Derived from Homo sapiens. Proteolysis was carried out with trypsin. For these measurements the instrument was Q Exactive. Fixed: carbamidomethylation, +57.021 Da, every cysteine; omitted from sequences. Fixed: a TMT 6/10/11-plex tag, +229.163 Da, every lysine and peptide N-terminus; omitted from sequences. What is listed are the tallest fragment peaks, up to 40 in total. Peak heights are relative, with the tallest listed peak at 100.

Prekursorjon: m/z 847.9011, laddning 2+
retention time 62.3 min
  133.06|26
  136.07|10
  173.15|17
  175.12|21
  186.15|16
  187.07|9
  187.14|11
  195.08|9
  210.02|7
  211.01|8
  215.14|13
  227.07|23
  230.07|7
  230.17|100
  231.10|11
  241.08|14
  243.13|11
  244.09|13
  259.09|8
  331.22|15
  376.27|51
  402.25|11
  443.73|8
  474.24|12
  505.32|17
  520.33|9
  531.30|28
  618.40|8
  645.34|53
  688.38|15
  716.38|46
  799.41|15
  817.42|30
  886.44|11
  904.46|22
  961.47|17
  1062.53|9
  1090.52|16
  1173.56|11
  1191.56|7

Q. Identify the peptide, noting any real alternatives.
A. TAENATSGETLEEN (secure, 99%)

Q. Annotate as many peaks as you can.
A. y(1) (133.06) | internal GE (187.07) | internal TL-CO (187.14) | internal TL (215.14) | intact tag (230.17) | internal ET (231.10) | internal EE-H2O (241.08) | internal LE (243.13) | y(2)-H2O (244.09) | internal EE (259.09) | b(1) (331.22) | b(2) (402.25) | b(3) (531.30) | b(4) (645.34) | a(5) (688.38) | b(5) (716.38) | b(6)-H2O (799.41) | b(6) (817.42) | b(7)-H2O (886.44) | b(7) (904.46) | b(8) (961.47) | a(9) (1062.53) | b(9) (1090.52) | b(10)-H2O (1173.56) | b(10) (1191.56)

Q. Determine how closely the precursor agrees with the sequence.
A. Since the calculated m/z is 847.8995, the error works out to +1.8 ppm.

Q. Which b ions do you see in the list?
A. b1, b2, b3, b4, b5, b6, b7, b8, b9 and b10.

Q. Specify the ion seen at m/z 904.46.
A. The signal at m/z 904.46 is annotated b(7): the first 7 residues (TAENATS), charge 1+.